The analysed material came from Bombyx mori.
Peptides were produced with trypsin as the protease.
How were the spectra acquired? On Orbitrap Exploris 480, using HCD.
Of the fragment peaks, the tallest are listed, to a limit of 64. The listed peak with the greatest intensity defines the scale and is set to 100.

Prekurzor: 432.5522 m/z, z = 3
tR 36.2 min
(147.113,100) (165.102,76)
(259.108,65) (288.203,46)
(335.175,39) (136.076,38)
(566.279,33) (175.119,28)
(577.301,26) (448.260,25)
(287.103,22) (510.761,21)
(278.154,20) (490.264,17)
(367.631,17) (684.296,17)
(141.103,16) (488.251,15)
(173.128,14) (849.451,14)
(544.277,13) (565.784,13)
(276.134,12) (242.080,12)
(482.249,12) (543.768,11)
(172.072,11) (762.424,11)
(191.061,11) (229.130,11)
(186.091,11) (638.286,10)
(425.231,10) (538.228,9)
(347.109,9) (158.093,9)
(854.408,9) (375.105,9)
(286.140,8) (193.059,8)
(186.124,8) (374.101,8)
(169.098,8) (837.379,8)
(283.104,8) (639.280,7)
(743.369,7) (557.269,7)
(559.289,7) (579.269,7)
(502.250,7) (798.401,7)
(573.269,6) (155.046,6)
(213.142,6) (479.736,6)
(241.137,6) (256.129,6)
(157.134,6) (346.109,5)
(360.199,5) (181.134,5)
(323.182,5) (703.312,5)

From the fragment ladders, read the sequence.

With m/z 432.5522 and charge 3+, the precursor has a neutral mass of 1294.635 Da.

y ions read from the C-terminal end; the starting point is water plus a proton (19.018):
y1 147.113: +128.095 = K
y2 278.154: +131.041 = M
y3 335.175: +57.021 = G
y4 448.260: +113.085 = L/I
y5 577.301: +129.041 = E
y6 762.424: +185.123 = K(+57.02)
y7 849.451: +87.027 = S
Mass difference, last y ion to MH+: 446.19 = an unassigned stretch

That gives <gap 446.19>SK(+57.02)ELGMK; these steps do not settle the rest. Any L could be I.

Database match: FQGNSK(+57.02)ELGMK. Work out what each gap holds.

FQGN weighs 446.191, for the gap of 446.19.
The whole peptide comes to 1294.634 Da, against 1294.635 measured.

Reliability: very likely, 90%
Explained peaks:
147.11: y1+
172.07: int(GN)
259.11: b2-NH3+
276.13: b2+
278.15: y2+
335.18: y3+
425.23: y7++
448.26: y4+
482.25: y8++
502.25: y9-NH3++
510.76: y9++
559.29: y5-H2O+
565.78: y10-H2O++
566.28: y10-NH3++
577.30: y5+
762.42: y6+
849.45: y7+